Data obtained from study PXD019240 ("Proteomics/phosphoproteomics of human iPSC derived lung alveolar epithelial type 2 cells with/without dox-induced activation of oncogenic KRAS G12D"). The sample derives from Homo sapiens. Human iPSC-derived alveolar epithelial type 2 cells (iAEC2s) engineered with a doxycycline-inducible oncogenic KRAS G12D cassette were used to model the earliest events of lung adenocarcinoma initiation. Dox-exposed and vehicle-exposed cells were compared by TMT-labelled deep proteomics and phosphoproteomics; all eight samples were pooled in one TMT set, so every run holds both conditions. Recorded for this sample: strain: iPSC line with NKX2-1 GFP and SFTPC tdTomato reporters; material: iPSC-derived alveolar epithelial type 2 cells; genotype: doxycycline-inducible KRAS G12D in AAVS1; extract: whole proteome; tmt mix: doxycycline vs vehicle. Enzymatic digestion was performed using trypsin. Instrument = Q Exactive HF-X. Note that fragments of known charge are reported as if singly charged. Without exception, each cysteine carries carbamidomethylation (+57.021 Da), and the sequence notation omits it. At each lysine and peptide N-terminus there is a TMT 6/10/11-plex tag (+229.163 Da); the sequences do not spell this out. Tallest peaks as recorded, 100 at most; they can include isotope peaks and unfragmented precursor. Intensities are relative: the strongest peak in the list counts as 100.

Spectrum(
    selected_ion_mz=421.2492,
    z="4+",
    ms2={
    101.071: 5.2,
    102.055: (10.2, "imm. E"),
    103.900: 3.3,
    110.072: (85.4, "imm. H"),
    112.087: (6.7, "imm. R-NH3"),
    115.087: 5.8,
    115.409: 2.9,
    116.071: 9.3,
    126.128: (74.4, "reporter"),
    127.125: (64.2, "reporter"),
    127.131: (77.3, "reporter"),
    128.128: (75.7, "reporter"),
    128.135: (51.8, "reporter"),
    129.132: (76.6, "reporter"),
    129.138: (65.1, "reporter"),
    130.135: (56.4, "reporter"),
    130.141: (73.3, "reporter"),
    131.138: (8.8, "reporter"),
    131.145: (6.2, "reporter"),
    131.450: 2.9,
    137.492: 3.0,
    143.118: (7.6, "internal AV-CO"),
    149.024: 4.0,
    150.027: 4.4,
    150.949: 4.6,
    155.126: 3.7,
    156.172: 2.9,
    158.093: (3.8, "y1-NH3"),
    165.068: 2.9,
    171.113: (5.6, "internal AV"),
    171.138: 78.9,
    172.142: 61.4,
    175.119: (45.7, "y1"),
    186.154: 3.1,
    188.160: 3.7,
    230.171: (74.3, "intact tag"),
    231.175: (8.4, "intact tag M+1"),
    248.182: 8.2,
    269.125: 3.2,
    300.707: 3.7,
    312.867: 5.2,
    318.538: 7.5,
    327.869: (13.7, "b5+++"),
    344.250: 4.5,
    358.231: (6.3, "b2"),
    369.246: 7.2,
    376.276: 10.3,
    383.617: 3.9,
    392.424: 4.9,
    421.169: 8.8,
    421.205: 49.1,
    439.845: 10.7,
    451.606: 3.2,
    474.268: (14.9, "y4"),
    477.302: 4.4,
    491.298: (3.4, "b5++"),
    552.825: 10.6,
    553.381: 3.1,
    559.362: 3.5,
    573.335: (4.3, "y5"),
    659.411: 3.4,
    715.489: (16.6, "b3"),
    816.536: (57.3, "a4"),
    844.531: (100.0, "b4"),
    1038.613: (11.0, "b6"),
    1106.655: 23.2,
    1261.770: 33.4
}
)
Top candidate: GAKEHGAVAVER (prob. 0.99)
Explained intensity: 73%
Backbone bonds with an ion: 8 of 11
Taxon: Homo sapiens
Order taken from the database: G1-A2, A9-E11